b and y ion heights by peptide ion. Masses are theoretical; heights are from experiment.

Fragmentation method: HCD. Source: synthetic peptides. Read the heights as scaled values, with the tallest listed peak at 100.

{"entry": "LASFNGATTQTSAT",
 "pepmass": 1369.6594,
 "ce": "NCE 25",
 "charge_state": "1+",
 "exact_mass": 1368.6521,
 "moz": [507.2409, 608.2886, 661.3304, 709.3363, 762.3781, 780.3734, 837.3948, 863.4258, 951.4378, 991.4843, 1092.5320, 1098.5062, 1179.5641, 1185.5382, 1250.6012],
 "int": [10, 12, 24, 40, 33, 13, 46, 34, 36, 67, 87, 17, 41, 56, 100],
 "annotation": ["y5", "y6", "b7", "y7", "b8", "y8", "y9", "b9", "y10", "b10", "b11", "y11", "b12", "y12", "b13"]}

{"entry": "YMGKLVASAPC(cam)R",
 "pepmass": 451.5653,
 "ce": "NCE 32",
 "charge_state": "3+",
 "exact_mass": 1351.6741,
 "moz": [175.1190, 216.6048, 252.1234, 295.1111, 335.1496, 432.2024, 480.2275, 503.2395, 529.7924, 590.2715, 593.3116, 595.3126, 661.3086, 692.3800, 760.3770, 763.4171, 850.4492, 873.4611],
 "int": [17, 33, 3, 8, 12, 100, 3, 27, 5, 66, 9, 3, 78, 5, 42, 3, 3, 28],
 "annotation": ["y1", "y3^2", "y4^2", "b2", "y2", "y3", "b4", "y4", "y10^2", "y5", "b5", "y11^2", "y6", "b6", "y7", "b7", "b8", "y8"]}

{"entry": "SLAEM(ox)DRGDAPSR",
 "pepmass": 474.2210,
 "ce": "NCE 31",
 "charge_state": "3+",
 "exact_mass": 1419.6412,
 "moz": [175.1190, 201.1234, 272.1605, 359.2037, 379.6988, 430.2408, 437.2123, 510.7300, 575.2513, 610.7698],
 "int": [4, 18, 2, 3, 5, 12, 3, 9, 16, 100],
 "annotation": ["y1", "b2", "b3", "y3", "y7^2", "y4", "y8^2", "y9^2", "y10^2", "y11^2"]}

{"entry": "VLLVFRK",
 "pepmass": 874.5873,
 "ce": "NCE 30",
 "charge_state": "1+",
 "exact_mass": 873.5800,
 "moz": [213.1598, 326.2438, 425.3122, 549.3508, 662.4348, 728.4818],
 "int": [14, 30, 21, 7, 7, 100],
 "annotation": ["b2", "b3", "b4", "y4", "y5", "b6"]}

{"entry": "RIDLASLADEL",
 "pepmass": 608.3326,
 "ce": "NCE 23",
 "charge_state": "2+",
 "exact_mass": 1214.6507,
 "moz": [132.1019, 261.1445, 270.1924, 328.6899, 376.1714, 385.2320, 420.7505, 447.2086, 478.2640, 498.3035, 542.7853, 560.2926, 569.3406, 647.3246, 656.3726, 718.3618, 769.4567, 831.4458, 840.4938, 955.5208, 1084.5634],
 "int": [27, 25, 3, 2, 27, 30, 53, 18, 39, 13, 34, 10, 51, 7, 43, 2, 79, 1, 100, 93, 52],
 "annotation": ["y1", "y2", "b2", "b6^2", "y3", "b7^2", "b8^2", "y4", "b9^2", "b4", "b10^2", "y5", "b5", "y6", "b6", "y7", "b7", "y8", "b8", "b9", "b10"]}

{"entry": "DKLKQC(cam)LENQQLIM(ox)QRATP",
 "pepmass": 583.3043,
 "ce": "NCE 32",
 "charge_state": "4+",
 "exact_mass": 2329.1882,
 "moz": [116.0706, 217.1183, 244.1292, 307.1870, 357.2133, 360.1789, 377.1938, 387.2024, 416.7209, 419.8800, 443.7444, 444.2565, 462.5663, 485.3082, 500.2609, 508.2657, 565.2872, 572.3151, 601.3215, 629.3165, 681.6873, 693.3457, 696.3627, 705.3663, 719.3505, 739.0489, 739.0610, 749.8878, 773.3975, 832.4346, 886.4815, 945.5186, 1015.5241, 1129.5670],
 "int": [100, 10, 11, 1, 9, 1, 2, 3, 3, 14, 7, 7, 4, 3, 3, 16, 27, 14, 15, 71, 5, 31, 2, 5, 43, 2, 2, 9, 3, 21, 3, 5, 5, 2],
 "annotation": ["y1", "y2", "b2", "b5^2", "b3", "y6^2", "b9^3", "b6^2", "y7^2", "b10^3", "b7^2", "y4", "b11^3", "b4", "b12^3", "b8^2", "b9^2", "y5", "y10^2", "b10^2", "b16^3", "b11^2", "y17^3", "b17^3", "y6", "b18^3", "y18^3", "b12^2", "b6", "y7", "b7", "y8", "b8", "b9"]}

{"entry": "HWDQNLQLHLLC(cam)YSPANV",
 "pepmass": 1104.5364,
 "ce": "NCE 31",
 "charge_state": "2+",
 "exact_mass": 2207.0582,
 "moz": [232.1292, 303.1663, 324.1455, 400.2191, 439.1725, 487.2511, 567.2310, 586.7834, 587.2897, 643.3254, 643.8317, 650.3144, 681.2739, 699.8675, 779.8828, 794.3580, 810.3451, 821.4245, 861.4145, 904.9305, 922.4166, 923.4291, 953.4568, 988.9754, 1035.5006, 1036.5132, 1045.9969, 1172.5596, 1173.5721, 1285.6437, 1286.6561, 1398.7277, 1414.7147, 1527.7988, 1558.7583, 1641.8418, 1721.8217, 1769.9003, 1808.8538, 1884.9272],
 "int": [30, 7, 60, 100, 16, 28, 10, 40, 16, 31, 16, 2, 12, 26, 25, 21, 3, 2, 11, 19, 26, 12, 4, 6, 37, 16, 7, 28, 21, 22, 15, 23, 2, 2, 6, 2, 7, 2, 9, 4],
 "annotation": ["y2", "y3", "b2", "y4", "b3", "y5", "b4", "b9^2", "y10^2", "b10^2", "y11^2", "y6", "b5", "b11^2", "b12^2", "b6", "y7", "y14^2", "b13^2", "b14^2", "b7", "y8", "b15^2", "b16^2", "b8", "y9", "b17^2", "b9", "y10", "b10", "y11", "b11", "y12", "y13", "b12", "y14", "b13", "y15", "b14", "y16"]}

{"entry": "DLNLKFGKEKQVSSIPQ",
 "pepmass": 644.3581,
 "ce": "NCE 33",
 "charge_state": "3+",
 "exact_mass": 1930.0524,
 "moz": [147.0764, 229.1183, 244.1292, 343.1612, 357.2133, 456.2453, 572.3220, 584.3402, 587.3350, 744.4145, 788.4301, 844.4725],
 "int": [91, 12, 100, 19, 4, 6, 9, 4, 3, 7, 6, 9],
 "annotation": ["y1", "b2", "y2", "b3", "y3", "b4", "y10^2", "b5", "b10^2", "b13^2", "b7", "b15^2"]}

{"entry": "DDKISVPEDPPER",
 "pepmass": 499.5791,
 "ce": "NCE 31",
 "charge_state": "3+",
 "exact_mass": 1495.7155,
 "moz": [175.1190, 231.0612, 249.6372, 280.1397, 304.1616, 307.1506, 329.6740, 359.1561, 378.2003, 401.2143, 420.1983, 469.7325, 472.2402, 498.2671, 559.2722, 613.2940, 658.3406, 742.3366, 755.3934, 839.3893, 884.4360, 999.4630],
 "int": [9, 1, 18, 1, 1, 1, 1, 4, 1, 17, 25, 1, 6, 100, 8, 10, 19, 6, 1, 6, 1, 1],
 "annotation": ["y1", "b2", "y4^2", "b5^2", "y2", "y5^2", "b6^2", "b3", "b7^2", "y3", "y7^2", "y8^2", "b4", "y4", "b5", "y5", "b6", "y6", "b7", "y7", "b8", "b9"]}

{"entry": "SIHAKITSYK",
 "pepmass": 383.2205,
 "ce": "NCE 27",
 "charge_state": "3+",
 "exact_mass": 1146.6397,
 "moz": [147.1128, 199.1077, 201.1234, 249.6316, 269.1608, 306.1736, 310.1761, 325.7029, 338.1823, 370.2211, 376.2267, 397.2082, 405.7396, 409.2194, 419.7427, 474.2691, 498.2558, 501.2744, 530.8111, 537.3143, 611.3399, 650.3984, 739.4349, 751.4461, 810.4720, 838.4781],
 "int": [11, 1, 7, 2, 2, 2, 9, 3, 11, 3, 1, 13, 10, 8, 1, 100, 27, 1, 4, 7, 8, 1, 6, 1, 6, 1],
 "annotation": ["y1", "y3^2", "b2", "y4^2", "b5^2", "y5^2", "y2", "b6^2", "b3", "y6^2", "b7^2", "y3", "y7^2", "b4", "b8^2", "y8^2", "y4", "b9^2", "y9^2", "b5", "y5", "b6", "y6", "b7", "y7", "b8"]}

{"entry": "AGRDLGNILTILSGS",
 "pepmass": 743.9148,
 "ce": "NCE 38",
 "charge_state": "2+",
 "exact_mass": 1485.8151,
 "moz": [106.0499, 163.0713, 250.1034, 285.1670, 342.6748, 363.1874, 399.2169, 400.1939, 455.7589, 476.2715, 506.2827, 513.2780, 562.8248, 570.2994, 684.3423, 797.4265, 910.5105, 1011.5582, 1124.6422, 1237.7263, 1324.7583],
 "int": [8, 18, 22, 5, 13, 15, 46, 10, 13, 2, 44, 9, 2, 7, 94, 100, 44, 73, 43, 9, 1],
 "annotation": ["y1", "y2", "y3", "b3", "b7^2", "y4", "b8^2", "b4", "b9^2", "y5", "b10^2", "b5", "b11^2", "b6", "b7", "b8", "b9", "b10", "b11", "b12", "b13"]}

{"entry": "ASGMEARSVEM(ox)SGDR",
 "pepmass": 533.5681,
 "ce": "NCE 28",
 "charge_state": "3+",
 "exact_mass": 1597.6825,
 "moz": [159.0764, 175.1190, 216.0979, 291.1210, 347.1384, 347.1674, 355.6423, 434.1994, 445.2134, 476.1810, 509.7347, 526.7431, 562.2617, 581.2348, 583.2524, 626.7830, 692.3032, 703.3192, 710.2774, 712.7927, 720.8139, 764.3300, 790.3512, 809.3458, 889.4196, 896.3778, 1018.4622],
 "int": [18, 4, 5, 1, 1, 1, 1, 6, 1, 1, 1, 4, 22, 5, 1, 44, 17, 1, 6, 2, 100, 33, 1, 1, 1, 1, 1],
 "annotation": ["b2", "y1", "b3", "y5^2", "b4", "y3", "y6^2", "y4", "b9^2", "b5", "b10^2", "y9^2", "y10^2", "y5", "b11^2", "y11^2", "y12^2", "b7", "y6", "b14^2", "y13^2", "y14^2", "b8", "y7", "b9", "y8", "b10"]}